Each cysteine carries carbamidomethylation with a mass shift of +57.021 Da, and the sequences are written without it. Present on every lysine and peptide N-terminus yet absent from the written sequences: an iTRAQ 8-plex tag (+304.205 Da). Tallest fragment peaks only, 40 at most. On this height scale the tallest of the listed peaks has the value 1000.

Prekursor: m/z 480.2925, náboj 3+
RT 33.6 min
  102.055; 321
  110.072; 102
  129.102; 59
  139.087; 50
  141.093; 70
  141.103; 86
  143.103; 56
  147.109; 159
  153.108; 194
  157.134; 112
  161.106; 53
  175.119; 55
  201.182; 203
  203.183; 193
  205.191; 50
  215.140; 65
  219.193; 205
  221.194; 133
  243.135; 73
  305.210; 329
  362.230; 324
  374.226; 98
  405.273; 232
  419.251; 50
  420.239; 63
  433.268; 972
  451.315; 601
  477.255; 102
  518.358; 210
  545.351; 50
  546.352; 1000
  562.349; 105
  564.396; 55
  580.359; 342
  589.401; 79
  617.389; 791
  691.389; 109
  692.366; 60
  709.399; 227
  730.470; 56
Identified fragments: 451.315 -> y1 +K; 580.359 -> y2 +E; 709.399 -> y3 +E; 362.230 -> b1 +G; 433.268 -> b2 +A; 546.352 -> b3 +L; 617.389 -> b4 +A; 730.470 -> b5 +L; 562.349 -> y2-H2O; 691.389 -> y3-H2O; 692.366 -> y3-NH3; 405.273 -> a2; 518.358 -> a3; 215.140 -> internal LE-CO; 243.135 -> internal LE; 102.055 -> imm(E); 305.210 -> cleaved tag
Match: GALALEEK
P(correct): 0.99
Mods: only the fixed ones
Molecular formula: C50[13C]14H111N15[15N]2O19
Calculated monoisotopic mass: 1437.8653 Da
Precursor mass error: -6.7 ppm
Bonds covered: 7 of 7
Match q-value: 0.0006
Precursor neutral mass: 1437.856 Da

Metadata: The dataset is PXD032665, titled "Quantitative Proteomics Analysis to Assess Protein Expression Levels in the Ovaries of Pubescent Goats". The sample was sourced from Capra hircus. Sample conditions: strain: Anhui white goat; material: ovary; itraq mix: prepubertal and pubertal ovaries. The protein sample was treated with trypsin for digestion. Tandem mass spectra were obtained on Q Exactive HF.